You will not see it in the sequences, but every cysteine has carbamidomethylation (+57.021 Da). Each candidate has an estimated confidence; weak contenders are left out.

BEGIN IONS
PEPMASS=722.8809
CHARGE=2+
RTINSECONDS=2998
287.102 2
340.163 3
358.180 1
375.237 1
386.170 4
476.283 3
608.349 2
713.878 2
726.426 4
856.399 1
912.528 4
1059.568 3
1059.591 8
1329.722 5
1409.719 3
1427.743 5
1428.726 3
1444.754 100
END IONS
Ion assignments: 375.237 = y3 +SLR; 476.283 = y4 +T; 726.426 = y6 +HI; 912.528 = y8 +SV; 1059.591 = y9 +F; 608.349 = y11²⁺ +GV; 1329.722 = y12 +N; 287.102 = b3 +DNG; 386.170 = b4 +V; 856.399 = b8; 713.878 = precursor-H2O²⁺; 1444.754 = precursor
Sequence: DNGVFSVHITSLR
Reliability: 99%
Chemical formula: C63H101N19O20; Monoisotopic mass: 1443.7470 Da; Precursor mass error: +0.2 ppm; Cleavages seen: 9 of 12; From protein: Polymeric immunoglobulin receptor (PIGR, P81265); Protein positions: 303-315; Species: Bos taurus; Order taken from the database: S6-V7, S11-R13

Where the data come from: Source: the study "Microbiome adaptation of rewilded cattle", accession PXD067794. Organism: Bos taurus. Sample conditions: material: feces; setting: rewilded free-ranging herd, forest and coastal foraging; extract: microbial cell protein, in-gel tryptic digest. Cleavage enzyme: trypsin. The instrument used was timsTOF Pro.